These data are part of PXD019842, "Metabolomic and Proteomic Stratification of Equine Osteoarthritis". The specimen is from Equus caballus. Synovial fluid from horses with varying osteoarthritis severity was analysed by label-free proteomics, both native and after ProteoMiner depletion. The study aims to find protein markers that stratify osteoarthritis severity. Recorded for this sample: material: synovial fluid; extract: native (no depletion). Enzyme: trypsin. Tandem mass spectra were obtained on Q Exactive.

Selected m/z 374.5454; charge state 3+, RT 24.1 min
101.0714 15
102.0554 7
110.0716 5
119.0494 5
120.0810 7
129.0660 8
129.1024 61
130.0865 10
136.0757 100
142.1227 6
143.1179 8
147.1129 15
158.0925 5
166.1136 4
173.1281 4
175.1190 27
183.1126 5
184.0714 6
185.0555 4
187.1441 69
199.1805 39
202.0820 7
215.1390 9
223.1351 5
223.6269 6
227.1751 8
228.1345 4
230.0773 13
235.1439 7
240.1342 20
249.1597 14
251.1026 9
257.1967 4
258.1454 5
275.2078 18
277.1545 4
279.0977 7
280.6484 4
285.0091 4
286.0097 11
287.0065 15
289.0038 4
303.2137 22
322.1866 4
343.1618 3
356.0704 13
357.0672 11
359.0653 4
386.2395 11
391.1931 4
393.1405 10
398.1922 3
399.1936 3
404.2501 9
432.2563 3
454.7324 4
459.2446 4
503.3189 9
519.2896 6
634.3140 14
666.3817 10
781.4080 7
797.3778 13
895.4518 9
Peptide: LINDYVEKK 0.99
Elemental formula: C51H84N12O16; Precursor error: +1.4 ppm; Matched intensity: 43%; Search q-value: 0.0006; Source protein: Serpin family A member 3 (SERPINA3, F6ZLR1); Location: 229-237; Taxon: Equus caballus; Neutral mass: 1120.614 Da; Residues the ladder does not order: none
Annotation: Imm-Y at 136.0757, y1-H2O at 129.1024, a2 at 199.1805, y2 at 275.2078, y1 at 147.1129, y3-H2O at 386.2395, internal-NDY at 393.1405, y5 at 666.3817, y1-NH3 at 130.0865, y3 at 404.2501, y4 at 503.3189, y7 at 895.4518, b2 at 227.1751, y6 at 781.4080, Imm-E at 102.0554, y2-H2O at 257.1967, internal-IND at 343.1618